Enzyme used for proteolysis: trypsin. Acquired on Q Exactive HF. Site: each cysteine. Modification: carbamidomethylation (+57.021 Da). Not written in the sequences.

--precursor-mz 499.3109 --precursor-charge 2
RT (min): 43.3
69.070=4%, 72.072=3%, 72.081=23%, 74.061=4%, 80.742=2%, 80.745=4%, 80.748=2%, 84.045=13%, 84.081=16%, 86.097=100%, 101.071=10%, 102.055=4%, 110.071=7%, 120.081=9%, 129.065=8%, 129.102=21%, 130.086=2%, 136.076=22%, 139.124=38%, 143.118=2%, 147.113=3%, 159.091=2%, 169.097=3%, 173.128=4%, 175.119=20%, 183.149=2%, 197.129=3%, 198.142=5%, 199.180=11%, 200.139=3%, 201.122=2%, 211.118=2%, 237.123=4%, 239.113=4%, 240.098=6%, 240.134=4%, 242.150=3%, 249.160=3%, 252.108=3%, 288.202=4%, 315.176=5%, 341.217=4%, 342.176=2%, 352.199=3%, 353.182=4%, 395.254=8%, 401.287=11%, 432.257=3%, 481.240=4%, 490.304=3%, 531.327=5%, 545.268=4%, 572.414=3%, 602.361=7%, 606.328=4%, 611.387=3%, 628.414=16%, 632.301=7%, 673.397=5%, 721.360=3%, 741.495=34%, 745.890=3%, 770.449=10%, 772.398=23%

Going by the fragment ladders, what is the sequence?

Converting the precursor at m/z 499.3109 (2+) to neutral mass gives 996.607 Da.

The y-ion series, read from the C-terminus, with a start of 19.018 (water plus a proton):
y1 175.119: +156.101 = R
y2 288.202: +113.083 = L/I
y3 401.287: +113.085 = L/I
y5 628.414: +227.127 = possibly A + R, or L/I + N, or Q + V
y6 741.495: +113.081 = L/I
Subtract the last y ion from the whole peptide (MH+): 256.12 = tentatively Q + Q

Together the steps give [gap 256.12]L[gap 227.127]LLR, with each open stretch written as its mass. L = Leu or Ile.

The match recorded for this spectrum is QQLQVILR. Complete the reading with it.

- QQ: calculated 256.117, observed 256.12
- QV: calculated 227.127, observed 227.127
Calculated mass 996.608 Da; observed 996.607 Da.

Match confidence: secure
Peak labels:
V immonium	72.081
Q-NH3 immonium	84.045
L/I immonium	86.097
a1	101.071
y1	175.119
b2-H2O	239.113
b2-NH3	240.098
int QL	242.150
y2	288.202
int LQV	341.217
b3-H2O	352.199
b3-NH3	353.182
y3	401.287
b4-NH3	481.240
p-H2O++	490.304
y5-NH3	611.387
y5	628.414
y6	741.495
Probably co-isolated: LLPAAVVASR, 2+, precursor 498.81. Ions: y4 432.257, y5 531.327, y6 602.361, y7 673.397, y8 770.449